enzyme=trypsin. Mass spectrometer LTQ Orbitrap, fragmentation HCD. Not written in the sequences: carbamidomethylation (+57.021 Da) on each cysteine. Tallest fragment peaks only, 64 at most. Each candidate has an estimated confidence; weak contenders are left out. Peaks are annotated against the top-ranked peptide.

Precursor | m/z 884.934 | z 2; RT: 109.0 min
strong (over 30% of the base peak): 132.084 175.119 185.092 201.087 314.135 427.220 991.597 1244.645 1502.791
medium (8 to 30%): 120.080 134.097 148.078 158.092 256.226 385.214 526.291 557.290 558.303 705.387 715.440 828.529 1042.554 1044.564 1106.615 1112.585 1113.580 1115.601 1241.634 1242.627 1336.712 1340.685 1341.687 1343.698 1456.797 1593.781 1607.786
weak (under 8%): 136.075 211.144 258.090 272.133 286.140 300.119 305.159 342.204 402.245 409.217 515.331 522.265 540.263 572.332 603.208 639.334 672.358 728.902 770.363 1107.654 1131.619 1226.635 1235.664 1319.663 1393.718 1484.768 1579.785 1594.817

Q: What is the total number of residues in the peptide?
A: The peptide has 14 residues.

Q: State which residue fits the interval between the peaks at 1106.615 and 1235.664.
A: The spacing of 129.049 matches glutamate (E), whose residue mass is 129.043.

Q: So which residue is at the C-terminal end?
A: R, arginine.

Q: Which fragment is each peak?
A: {"y1 +R": 175.119, "y3 +LN": 402.245, "y4 +I": 515.331, "y6 +SL": 715.440, "y7 +L": 828.529, "y8 +Y": 991.597, "y9 +D": 1106.615, "y10 +E": 1235.664, "y11 +T": 1336.712, "y13 +PC": 1593.781, "y1-NH3": 158.092, "y2-NH3": 272.133, "y3-NH3": 385.214, "a1": 148.078, "int. PCTED": 603.208, "immonium Y": 136.075}

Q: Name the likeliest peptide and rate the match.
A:
* [Dimethyl]-M[Oxidation]PCTEDYLSLILNR: highly likely

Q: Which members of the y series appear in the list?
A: y1, y3, y4, y6, y7, y8, y9, y10, y11 and y13.

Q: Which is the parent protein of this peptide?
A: Albumin (ALB, P02769, Bos taurus), residues 469 to 482.

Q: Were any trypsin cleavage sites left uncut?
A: The peptide contains none.